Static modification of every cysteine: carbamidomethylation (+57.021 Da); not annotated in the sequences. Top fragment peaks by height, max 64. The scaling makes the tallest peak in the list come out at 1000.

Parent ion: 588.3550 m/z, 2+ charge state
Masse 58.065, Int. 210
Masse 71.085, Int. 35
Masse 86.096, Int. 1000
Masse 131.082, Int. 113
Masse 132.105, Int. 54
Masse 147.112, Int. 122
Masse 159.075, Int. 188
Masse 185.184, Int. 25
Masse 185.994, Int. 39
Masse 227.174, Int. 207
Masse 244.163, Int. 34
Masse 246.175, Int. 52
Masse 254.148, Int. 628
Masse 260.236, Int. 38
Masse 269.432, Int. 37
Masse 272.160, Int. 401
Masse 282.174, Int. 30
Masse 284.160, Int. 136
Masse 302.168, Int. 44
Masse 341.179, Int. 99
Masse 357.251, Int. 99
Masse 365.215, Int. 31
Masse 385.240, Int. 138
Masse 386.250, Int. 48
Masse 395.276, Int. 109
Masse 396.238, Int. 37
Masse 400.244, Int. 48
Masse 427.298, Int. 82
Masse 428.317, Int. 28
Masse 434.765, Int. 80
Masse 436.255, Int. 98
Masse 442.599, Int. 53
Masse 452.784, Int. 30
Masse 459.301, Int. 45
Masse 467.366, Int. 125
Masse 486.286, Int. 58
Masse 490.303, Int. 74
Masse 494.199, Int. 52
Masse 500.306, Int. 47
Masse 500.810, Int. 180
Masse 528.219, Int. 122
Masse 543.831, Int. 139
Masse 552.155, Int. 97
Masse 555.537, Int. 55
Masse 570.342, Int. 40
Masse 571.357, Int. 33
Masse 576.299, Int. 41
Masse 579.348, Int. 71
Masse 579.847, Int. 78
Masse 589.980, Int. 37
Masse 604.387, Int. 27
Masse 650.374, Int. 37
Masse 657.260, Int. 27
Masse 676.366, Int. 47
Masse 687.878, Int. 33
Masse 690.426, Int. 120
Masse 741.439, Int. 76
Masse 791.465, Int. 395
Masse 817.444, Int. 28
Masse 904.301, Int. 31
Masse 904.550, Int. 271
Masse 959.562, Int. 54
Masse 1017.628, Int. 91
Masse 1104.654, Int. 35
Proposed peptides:
1. ASLLTSLMLVK (99%)
Chemical formula: C53H98N12O15S
Mass error: -3.5 ppm
Bond coverage: 8 of 10
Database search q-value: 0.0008
Neutral mass: 1174.695 Da
Assignments:
86.096 → Imm-L/I
131.082 → a2
147.112 → y1
159.075 → b2
227.174 → LL internal
244.163 → a3
254.148 → b3-18
272.160 → b3
284.160 → LTS-18 internal
302.168 → LTS internal
385.240 → b4
396.238 → y7^2+
452.784 → y8^2+
486.286 → b5
490.303 → y4
500.306 → y9-18^2+
500.810 → y9-17^2+
543.831 → y10-18^2+
579.348 → parent-18^2+
579.847 → parent-17^2+
690.426 → y6
791.465 → y7
817.444 → b8
904.550 → y8
1017.628 → y9
1104.654 → y10

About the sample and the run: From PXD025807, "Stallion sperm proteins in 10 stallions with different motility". Sample origin: Equus caballus. Sample details: material: spermatozoa; method: reversed-phase UHPLC, positive ESI, Q-TOF, auto MS/MS, label-free. The digesting enzyme was trypsin. Fragmentation method: CID.